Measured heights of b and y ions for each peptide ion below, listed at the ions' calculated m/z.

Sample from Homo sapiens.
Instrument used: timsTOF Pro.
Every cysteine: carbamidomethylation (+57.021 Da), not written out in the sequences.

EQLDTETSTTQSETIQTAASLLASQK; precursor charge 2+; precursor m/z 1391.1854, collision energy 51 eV
```
[362.203,61] y3
[433.241,95] y4
[486.219,51] b4
[546.325,100] y5
[587.267,52] b5
[659.409,74] y6
[817.357,38] b7
[817.478,71] y8
[888.515,78] y9
[989.563,27] y10
[1117.621,30] y11
[1321.575,12] b12
[1460.796,66] y14
[1675.886,13] y16
```

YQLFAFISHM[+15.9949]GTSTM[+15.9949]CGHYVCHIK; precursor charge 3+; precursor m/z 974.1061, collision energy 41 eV
```
[260.197,40] y2
[292.129,100] b2
[397.256,15] y3
[405.213,45] b3
[552.282,28] b4
[554.285,23] b9²⁺
[557.286,16] y4
[587.268,21] y9²⁺
[623.319,37] b5
[656.355,28] y5
[750.353,17] b13²⁺
[754.826,41] y12²⁺
[770.387,51] b6
[819.418,39] y6
[833.860,61] y14²⁺
[874.395,84] b15²⁺
[883.471,8] b7
[907.378,36] y15²⁺
[956.477,19] y7
[970.503,7] b8
[975.908,55] y16²⁺
[1013.499,31] y8
[1019.424,49] y17²⁺
[1075.966,31] y18²⁺
[1107.562,26] b9
[1149.500,27] y19²⁺
[1182.516,36] b20²⁺
[1185.018,45] y20²⁺
[1254.598,27] b10
[1258.552,31] y21²⁺
[1315.095,35] y22²⁺
[1331.061,18] b22²⁺
```

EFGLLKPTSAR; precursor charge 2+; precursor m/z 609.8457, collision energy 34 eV
```
[277.118,12] b2
[333.188,5] y3
[334.140,12] b3
[434.236,5] y4
[447.224,6] b4
[531.289,100] y5
[560.308,4] b5
[659.383,38] y6
[688.403,4] b6
[772.468,25] y7
[785.456,7] b7
[885.552,2] y8
[942.573,19] y9
[973.535,1] b9
[1044.572,1] b10
```

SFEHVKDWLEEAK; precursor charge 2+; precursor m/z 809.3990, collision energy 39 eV
```
[218.150,54] y2
[364.150,66] b3
[476.235,30] y4
[501.209,22] b4
[589.319,100] y5
[600.278,38] b5
[728.373,53] b6
[775.398,51] y6
[843.400,42] b7
[890.425,78] y7
[1018.520,58] y8
[1029.479,19] b8
[1117.589,63] y9
[1142.563,63] b9
[1254.648,24] y10
[1271.605,39] b10
[1400.648,11] b11
[1471.685,27] b12
```

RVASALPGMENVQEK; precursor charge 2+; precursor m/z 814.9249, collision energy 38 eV
```
[404.214,62] y3
[485.283,68] b5
[503.282,32] y4
[598.367,100] b6
[752.441,51] b8
[883.482,29] b9
[1012.524,65] b10
[1031.483,39] y9
[1126.567,67] b11
[1225.636,35] b12
[1353.694,14] b13
[1482.737,64] b14
```

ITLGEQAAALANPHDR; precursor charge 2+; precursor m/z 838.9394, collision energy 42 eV
```
[385.245,39] b4
[427.205,100] y3
[514.287,87] b5
[524.258,53] y4
[638.300,57] y5
[642.346,12] b6
[709.338,51] y6
[713.383,45] b7
[822.422,51] y7
[855.457,38] b9
[893.459,49] y8
[964.496,46] y9
[968.541,39] b10
[1035.533,66] y10
[1349.656,60] y13
[1462.740,13] y14
```

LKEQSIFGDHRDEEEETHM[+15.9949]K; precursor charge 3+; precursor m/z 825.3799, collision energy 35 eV
```
[242.186,49] b2
[294.148,9] y2
[371.229,38] b3
[499.287,8] b4
[532.255,8] y4
[586.320,35] b5
[656.344,69] b11²⁺
[660.280,40] y10²⁺
[699.404,25] b6
[728.810,100] y11²⁺
[778.379,50] b13²⁺
[786.323,39] y12²⁺
[790.340,43] y6
[814.834,42] y13²⁺
[842.900,37] b14²⁺
[846.472,23] b7
[888.368,50] y14²⁺
[907.421,61] b15²⁺
[944.910,52] y15²⁺
[971.943,50] b16²⁺
[988.426,36] y16²⁺
[1018.520,53] b9
[1048.425,38] y8
[1052.455,30] y17²⁺
[1090.996,18] b18²⁺
[1116.977,34] y18²⁺
[1163.452,14] y9
[1164.514,30] b19²⁺
```

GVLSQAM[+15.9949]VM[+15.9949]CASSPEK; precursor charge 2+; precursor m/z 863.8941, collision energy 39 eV
```
[357.213,18] b4
[373.208,100] y3
[460.240,33] y4
[485.272,17] b5
[547.272,31] y5
[556.309,6] b6
[618.309,34] y6
[703.344,27] b7
[778.340,41] y7
[802.413,52] b8
[925.375,30] y8
[949.448,13] b9
[1024.444,15] y9
[1109.479,7] b10
[1171.479,20] y10
[1180.516,6] b11
[1242.516,26] y11
[1267.548,22] b12
[1354.580,16] b13
[1370.575,17] y12
```